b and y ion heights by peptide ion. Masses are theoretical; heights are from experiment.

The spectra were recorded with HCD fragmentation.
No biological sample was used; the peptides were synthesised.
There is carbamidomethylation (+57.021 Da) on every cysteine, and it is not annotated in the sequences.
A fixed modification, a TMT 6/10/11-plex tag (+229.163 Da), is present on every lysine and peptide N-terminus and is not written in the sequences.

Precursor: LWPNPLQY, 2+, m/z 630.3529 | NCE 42
182.081 ... 9.0 (y1),
310.140 ... 2.0 (y2),
343.254 ... 48.0 (b1),
529.334 ... 82.0 (b2),
626.386 ... 5.0 (b3),
740.429 ... 100.0 (b4),
837.482 ... 3.0 (b5),
950.566 ... 2.0 (b6)

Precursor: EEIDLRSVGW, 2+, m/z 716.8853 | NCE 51
205.097 ... 33.0 (y1),
262.119 ... 35.0 (y2),
359.213 ... 63.0 (b1),
361.187 ... 1.0 (y3),
488.255 ... 100.0 (b2),
493.279 ... 3.0 (b6(2+)),
601.339 ... 22.0 (b3),
604.320 ... 3.0 (y5),
716.366 ... 86.0 (b4),
829.450 ... 6.0 (b5)

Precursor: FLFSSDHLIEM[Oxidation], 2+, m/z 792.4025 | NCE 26
166.053 ... 10.0 (y1),
295.096 ... 10.0 (y2),
377.239 ... 4.0 (b1),
408.180 ... 9.0 (y3),
521.264 ... 6.0 (y4),
532.274 ... 75.0 (b7(2+)),
588.816 ... 98.0 (b8(2+)),
637.391 ... 3.0 (b3),
645.358 ... 84.0 (b9(2+)),
658.323 ... 6.0 (y5),
709.880 ... 100.0 (b10(2+)),
724.423 ... 4.0 (b4),
860.382 ... 3.0 (y7),
926.482 ... 26.0 (b6),
947.414 ... 3.0 (y8),
1063.541 ... 26.0 (b7),
1094.482 ... 3.0 (y9),
1176.625 ... 24.0 (b8),
1289.709 ... 20.0 (b9)